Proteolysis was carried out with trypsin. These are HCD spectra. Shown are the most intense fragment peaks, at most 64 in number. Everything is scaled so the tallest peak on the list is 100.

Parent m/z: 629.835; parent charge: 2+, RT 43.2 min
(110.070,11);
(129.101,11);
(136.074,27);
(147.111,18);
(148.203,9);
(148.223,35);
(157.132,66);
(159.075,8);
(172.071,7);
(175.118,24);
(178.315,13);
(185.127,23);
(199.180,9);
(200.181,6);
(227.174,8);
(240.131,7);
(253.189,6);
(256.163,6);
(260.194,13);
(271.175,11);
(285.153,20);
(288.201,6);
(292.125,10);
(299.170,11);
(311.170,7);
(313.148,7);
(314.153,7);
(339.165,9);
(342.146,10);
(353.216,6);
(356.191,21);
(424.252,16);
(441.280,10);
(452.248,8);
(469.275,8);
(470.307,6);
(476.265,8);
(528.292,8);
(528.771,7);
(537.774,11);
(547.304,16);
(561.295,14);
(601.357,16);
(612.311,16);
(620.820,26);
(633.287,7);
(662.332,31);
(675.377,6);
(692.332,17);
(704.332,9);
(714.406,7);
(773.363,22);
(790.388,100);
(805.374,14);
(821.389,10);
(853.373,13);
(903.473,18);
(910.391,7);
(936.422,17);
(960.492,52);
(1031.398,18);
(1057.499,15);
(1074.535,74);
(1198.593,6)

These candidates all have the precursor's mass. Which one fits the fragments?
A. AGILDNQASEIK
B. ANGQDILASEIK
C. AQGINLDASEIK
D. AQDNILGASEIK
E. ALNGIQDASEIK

ALNGIQDASEIK, candidate E. Matched b and y ions stand at 5 for A, 4 for B, 5 for C, 4 for D and 14 for E.

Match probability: 0.99
Peak annotations:
m/z 147.11: y1
m/z 260.19: y2
m/z 476.27: y4
m/z 547.30: y5
m/z 662.33: y6
m/z 790.39: y7
m/z 903.47: y8
m/z 960.49: y9
m/z 1074.54: y10
m/z 537.77: y10++
m/z 185.13: b2
m/z 299.17: b3
m/z 356.19: b4
m/z 469.28: b5
m/z 129.10: y1-H2O
m/z 773.36: y7-NH3
m/z 1057.50: y10-NH3
m/z 528.77: y10-H2O++
m/z 339.17: b4-NH3
m/z 157.13: a2
m/z 271.18: a3
m/z 441.28: a5
m/z 620.82: parent-H2O++
m/z 159.08: AS internal
m/z 172.07: NG internal
m/z 285.15: LNG internal